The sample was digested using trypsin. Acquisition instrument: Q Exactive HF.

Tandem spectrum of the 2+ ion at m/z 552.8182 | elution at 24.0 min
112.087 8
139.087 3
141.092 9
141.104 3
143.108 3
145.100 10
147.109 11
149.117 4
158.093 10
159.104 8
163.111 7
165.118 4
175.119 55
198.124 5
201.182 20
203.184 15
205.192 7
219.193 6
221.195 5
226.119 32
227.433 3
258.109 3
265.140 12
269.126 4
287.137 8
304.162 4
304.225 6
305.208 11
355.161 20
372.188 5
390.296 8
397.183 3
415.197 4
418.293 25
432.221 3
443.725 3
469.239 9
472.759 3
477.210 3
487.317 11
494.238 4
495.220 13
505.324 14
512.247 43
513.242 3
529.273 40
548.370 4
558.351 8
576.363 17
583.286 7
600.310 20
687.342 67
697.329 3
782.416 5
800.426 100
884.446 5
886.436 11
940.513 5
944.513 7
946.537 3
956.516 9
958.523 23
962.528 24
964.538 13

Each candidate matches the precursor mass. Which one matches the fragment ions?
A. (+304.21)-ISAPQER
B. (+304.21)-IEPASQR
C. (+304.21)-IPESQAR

A fits best. The number of matched b and y ions is 10 for A, 3 for B and 3 for C.

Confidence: 99%
Ions assigned:
m/z 112.087: imm R-17
m/z 158.093: y1-17
m/z 175.119: y1
m/z 198.124: internal PQ-28
m/z 226.119: internal PQ
m/z 258.109: internal QE
m/z 265.140: y4^2
m/z 287.137: y2-17
m/z 304.162: y2
m/z 355.161: internal PQE
m/z 415.197: y3-17
m/z 418.293: b1
m/z 432.221: y3
m/z 487.317: b2-18
m/z 505.324: b2
m/z 512.247: y4-17
m/z 529.273: y4
m/z 548.370: a3
m/z 558.351: b3-18
m/z 576.363: b3
m/z 583.286: y5-17
m/z 600.310: y5
m/z 687.342: y6